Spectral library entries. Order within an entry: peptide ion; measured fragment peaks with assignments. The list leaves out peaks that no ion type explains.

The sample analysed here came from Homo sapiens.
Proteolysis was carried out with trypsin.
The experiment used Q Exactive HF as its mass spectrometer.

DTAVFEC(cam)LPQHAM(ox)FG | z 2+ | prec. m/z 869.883
120.081 [48] "immonium F" / 133.043 [6] "immonium C(cam)" / 189.088 [6] "a2" / 199.071 [42] "b2-18"
217.082 [6] "b2" / 223.108 [6] "y2" / 226.119 [19] "internal PQ" / 270.108 [99] "b3-18"
277.118 [9] "internal FE" / 288.118 [78] "b3" / 359.192 [6] "a4" / 363.177 [7] "internal PQH"
369.176 [6] "b4-18" / 387.188 [35] "b4" / 434.213 [6] "internal PQHA" / 578.237 [31] "y5"
581.247 [6] "internal PQHAM(ox)" / 739.348 [24] "y7-64" / 803.348 [100] "y7" / 916.434 [21] "y8"
1076.472 [25] "y9" / 1187.489 [7] "y10-18" / 1205.513 [26] "y10" / 1288.570 [35] "y11-64"
1352.565 [49] "y11"
Confidence: highly likely